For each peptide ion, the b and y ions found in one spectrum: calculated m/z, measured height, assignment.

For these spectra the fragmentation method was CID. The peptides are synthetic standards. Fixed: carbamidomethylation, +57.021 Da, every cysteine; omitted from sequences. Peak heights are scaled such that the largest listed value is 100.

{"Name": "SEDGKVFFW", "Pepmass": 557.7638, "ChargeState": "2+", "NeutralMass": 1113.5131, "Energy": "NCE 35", "mzs": [205.097, 217.082, 332.109, 352.166, 389.130, 455.719, 499.234, 514.248, 517.225, 598.302, 616.294, 726.397, 763.362, 783.419, 898.446, 910.430], "intensities": [33, 32, 9, 42, 2, 3, 11, 1, 11, 10, 13, 2, 42, 18, 100, 99], "ion": ["y1", "b2", "b3", "y2", "b4", "b8++", "y3", "y8++", "b5", "y4", "b6", "y5", "b7", "y6", "y7", "b8"]}

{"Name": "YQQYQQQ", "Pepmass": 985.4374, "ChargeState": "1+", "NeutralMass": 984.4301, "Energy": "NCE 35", "mzs": [292.129, 403.194, 420.188, 566.257, 583.251, 694.315, 711.310, 822.374, 839.368], "intensities": [6, 41, 33, 25, 18, 72, 54, 52, 100], "ion": ["b2", "y3", "b3", "y4", "b4", "y5", "b5", "y6", "b6"]}

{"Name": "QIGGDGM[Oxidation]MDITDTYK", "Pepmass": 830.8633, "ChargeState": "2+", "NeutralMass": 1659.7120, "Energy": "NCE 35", "mzs": [310.176, 411.224, 471.220, 526.251, 627.298, 653.271, 681.781, 710.292, 740.383, 766.834, 806.317, 855.409, 921.344, 986.450, 1034.428, 1133.485, 1190.507, 1250.503, 1305.534, 1362.555, 1419.577, 1514.614], "intensities": [12, 23, 4, 35, 100, 8, 12, 58, 38, 12, 4, 58, 8, 69, 8, 15, 69, 8, 12, 12, 62, 4], "ion": ["y2", "y3", "b5", "y4", "y5", "y11++", "y12++", "y13++", "y6", "y14++", "b8", "y7", "b9", "y8", "b10", "y9", "y10", "b12", "y11", "y12", "y13", "b14"]}

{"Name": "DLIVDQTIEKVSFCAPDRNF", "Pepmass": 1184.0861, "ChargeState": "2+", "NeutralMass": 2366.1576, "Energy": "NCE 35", "mzs": [342.202, 436.230, 441.271, 556.298, 648.310, 670.824, 671.367, 684.356, 719.347, 735.346, 785.404, 791.888, 824.916, 842.412, 860.435, 879.378, 898.488, 906.441, 963.954, 966.475, 1013.489, 1026.446, 1027.531, 1044.525, 1070.031, 1101.547, 1113.478, 1126.573, 1155.626], "intensities": [3, 17, 4, 3, 23, 2, 1, 3, 16, 1, 6, 1, 2, 3, 1, 25, 13, 31, 10, 4, 18, 29, 16, 7, 12, 28, 100, 66, 9], "ion": ["b3", "y3", "b4", "b5", "y5", "y11++", "b12++", "b6", "y6", "y12++", "b7", "y13++", "b14++", "y14++", "b15++", "y7", "b8", "y15++", "y16++", "b17++", "y17++", "y8", "b9", "b18++", "y18++", "b19++", "y9", "y19++", "b10"]}

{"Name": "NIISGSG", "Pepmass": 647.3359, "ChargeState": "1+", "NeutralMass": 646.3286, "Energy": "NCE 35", "mzs": [220.093, 228.134, 307.125, 341.218, 420.209, 428.250, 485.272, 533.293, 572.304], "intensities": [2, 19, 8, 75, 66, 39, 18, 3, 100], "ion": ["y3", "b2", "y4", "b3", "y5", "b4", "b5", "y6", "b6"]}

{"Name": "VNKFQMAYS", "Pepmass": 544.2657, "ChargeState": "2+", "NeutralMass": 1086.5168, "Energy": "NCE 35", "mzs": [214.119, 245.145, 269.113, 340.150, 342.214, 410.213, 437.710, 471.191, 489.282, 491.744, 599.249, 617.341, 746.318, 748.381, 819.418, 874.413, 982.482, 988.456], "intensities": [9, 3, 34, 9, 20, 8, 3, 29, 13, 100, 19, 40, 21, 32, 70, 30, 9, 5], "ion": ["b2", "b4++", "y2", "y3", "b3", "b7++", "y7++", "y4", "b4", "b8++", "y5", "b5", "y6", "b6", "b7", "y7", "b8", "y8"]}

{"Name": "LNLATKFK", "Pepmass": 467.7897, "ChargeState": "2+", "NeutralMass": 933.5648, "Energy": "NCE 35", "mzs": [147.113, 228.134, 294.181, 341.218, 354.226, 411.248, 412.255, 422.276, 513.303, 523.324, 594.361, 641.398, 707.445, 788.466, 821.488], "intensities": [2, 65, 12, 20, 13, 37, 7, 6, 2, 34, 86, 3, 100, 11, 14], "ion": ["y1", "b2", "y2", "b3", "y6++", "y7++", "b4", "y3", "b5", "y4", "y5", "b6", "y6", "b7", "y7"]}

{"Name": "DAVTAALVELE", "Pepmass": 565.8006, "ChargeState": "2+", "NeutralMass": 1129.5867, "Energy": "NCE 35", "mzs": [187.071, 261.145, 286.140, 387.187, 390.187, 458.225, 489.255, 529.262, 602.340, 642.346, 673.377, 741.414, 744.414, 845.461, 870.457, 944.530, 983.541], "intensities": [5, 12, 5, 7, 37, 10, 93, 63, 72, 100, 19, 63, 7, 14, 25, 2, 22], "ion": ["b2", "y2", "b3", "b4", "y3", "b5", "y4", "b6", "y5", "b7", "y6", "b8", "y7", "y8", "b9", "y9", "b10"]}

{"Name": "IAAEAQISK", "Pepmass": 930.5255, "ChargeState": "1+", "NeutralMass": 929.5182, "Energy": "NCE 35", "mzs": [347.229, 385.208, 456.245, 475.287, 546.325, 584.304, 675.367, 697.388, 746.404, 784.420, 817.441], "intensities": [10, 14, 21, 16, 58, 100, 19, 85, 48, 36, 11], "ion": ["y3", "b4", "b5", "y4", "y5", "b6", "y6", "b7", "y7", "b8", "y8"]}